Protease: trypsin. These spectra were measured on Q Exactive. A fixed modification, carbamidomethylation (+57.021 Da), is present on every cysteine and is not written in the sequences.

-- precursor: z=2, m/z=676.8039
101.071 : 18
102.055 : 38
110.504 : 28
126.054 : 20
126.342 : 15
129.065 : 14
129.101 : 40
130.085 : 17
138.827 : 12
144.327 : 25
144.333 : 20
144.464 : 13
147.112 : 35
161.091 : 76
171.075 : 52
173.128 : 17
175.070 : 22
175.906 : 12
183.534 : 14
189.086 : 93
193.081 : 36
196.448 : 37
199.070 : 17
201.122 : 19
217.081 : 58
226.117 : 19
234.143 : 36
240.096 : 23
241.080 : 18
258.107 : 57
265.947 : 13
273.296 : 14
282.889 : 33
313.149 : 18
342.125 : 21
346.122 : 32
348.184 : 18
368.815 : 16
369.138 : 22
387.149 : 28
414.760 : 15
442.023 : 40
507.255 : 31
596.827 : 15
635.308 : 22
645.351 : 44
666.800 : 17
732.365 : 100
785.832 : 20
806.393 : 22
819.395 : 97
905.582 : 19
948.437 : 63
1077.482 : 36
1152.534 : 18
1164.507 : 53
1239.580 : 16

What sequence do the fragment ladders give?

Precursor (2+) at m/z 676.8039: neutral mass 1351.593 Da.

From the C-terminus, the y series, with water plus one proton (19.018) as its origin:
y1 147.112: +128.094 = K
y2 234.143: +87.031 = S
y4 507.255: +273.112 = maybe C(+57.02) + L/I, or S + W; order not shown
y5 635.308: +128.053 = Q
y6 732.365: +97.057 = P
y7 819.395: +87.030 = S
y8 948.437: +129.042 = E
y9 1077.482: +129.045 = E
y10 1164.507: +87.025 = S
From the final y ion to the full peptide (MH+): 188.09 = maybe S + T; order not shown

These singly charged ions give only part of the sequence: [188.09]SEESPQ[273.112]SK.

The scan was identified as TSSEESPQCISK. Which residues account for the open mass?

TS weighs 188.080, for the gap of 188.09.
C[+57.0215]I weighs 273.115, for the gap of 273.112.
Calculated mass 1351.593 Da; observed 1351.593 Da.

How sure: secure
Labelled peaks: 101.071 immonium Q | 102.055 immonium E | 129.101 y_1-H2O | 130.085 y_1-NH3 | 147.112 y_1 | 161.091 a_2 | 171.075 b_2-H2O | 173.128 internal-IS-CO | 175.070 internal-SS | 189.086 b_2 | 199.070 internal-SE-H2O | 201.122 internal-IS | 217.081 internal-SE | 226.117 internal-PQ | 234.143 y_2 | 258.107 b_3-H2O | 313.149 internal-SPQ | 346.122 internal-SEE | 387.149 b_4-H2O | 507.255 y_4 | 635.308 y_5 | 732.365 y_6 | 819.395 y_7 | 948.437 y_8 | 1077.482 y_9 | 1164.507 y_10